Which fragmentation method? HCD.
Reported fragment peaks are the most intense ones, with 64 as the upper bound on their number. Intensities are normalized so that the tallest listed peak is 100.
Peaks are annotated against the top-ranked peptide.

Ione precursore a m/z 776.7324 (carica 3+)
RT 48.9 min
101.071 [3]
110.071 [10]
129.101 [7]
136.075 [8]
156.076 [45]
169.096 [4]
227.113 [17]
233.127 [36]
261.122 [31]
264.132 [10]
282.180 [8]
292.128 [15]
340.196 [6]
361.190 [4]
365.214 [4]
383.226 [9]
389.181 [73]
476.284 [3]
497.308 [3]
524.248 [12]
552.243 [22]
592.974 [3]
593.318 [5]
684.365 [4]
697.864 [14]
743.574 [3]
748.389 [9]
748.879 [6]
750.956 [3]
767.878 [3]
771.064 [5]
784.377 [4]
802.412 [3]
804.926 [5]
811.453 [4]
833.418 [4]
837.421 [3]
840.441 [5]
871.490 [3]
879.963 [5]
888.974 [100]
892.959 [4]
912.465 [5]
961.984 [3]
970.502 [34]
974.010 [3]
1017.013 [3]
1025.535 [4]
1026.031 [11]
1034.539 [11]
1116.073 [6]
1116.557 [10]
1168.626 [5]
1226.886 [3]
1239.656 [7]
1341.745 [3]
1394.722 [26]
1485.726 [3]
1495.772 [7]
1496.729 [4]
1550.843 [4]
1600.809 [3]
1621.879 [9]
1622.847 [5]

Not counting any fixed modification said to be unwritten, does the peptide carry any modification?
Negative.

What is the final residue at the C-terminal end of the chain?
H (histidine).

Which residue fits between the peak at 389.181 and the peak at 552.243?
The step is 163.062; tyrosine (Y) has residue mass 163.063 and matches it.

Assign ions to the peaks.
m/z 156.076: y1
m/z 227.113: y2
m/z 340.196: y3
m/z 784.377: y7
m/z 912.465: y8
m/z 1168.626: y10
m/z 1394.722: y12
m/z 697.864: y12^2
m/z 1495.772: y13
m/z 748.389: y13^2
m/z 804.926: y14^2
m/z 840.441: y15^2
m/z 888.974: y16^2
m/z 970.502: y17^2
m/z 1034.539: y18^2
m/z 1116.073: y19^2
m/z 261.122: b2
m/z 389.181: b3
m/z 552.243: b4
m/z 833.418: b7
m/z 837.421: b14^2
m/z 524.248: y5-H2O
m/z 879.963: y16-H2O^2
m/z 961.984: y17-NH3^2
m/z 1025.535: y18-H2O^2
m/z 1026.031: y18-NH3^2
m/z 233.127: a2
m/z 361.190: a3
m/z 771.064: precursor-NH3^3
m/z 169.096: int. PA
m/z 264.132: int. YQ-CO
m/z 282.180: int. PAL
m/z 292.128: int. YQ
m/z 383.226: int. PALT
m/z 101.071: immonium Q
m/z 110.071: immonium H
m/z 136.075: immonium Y

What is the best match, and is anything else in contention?
PYQYPALTPEQKKELSDIAH 99%

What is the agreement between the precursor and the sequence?
Theoretical m/z 776.7339; mass error -1.9 ppm.

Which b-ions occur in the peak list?
b2, b3, b4, b7 and b14.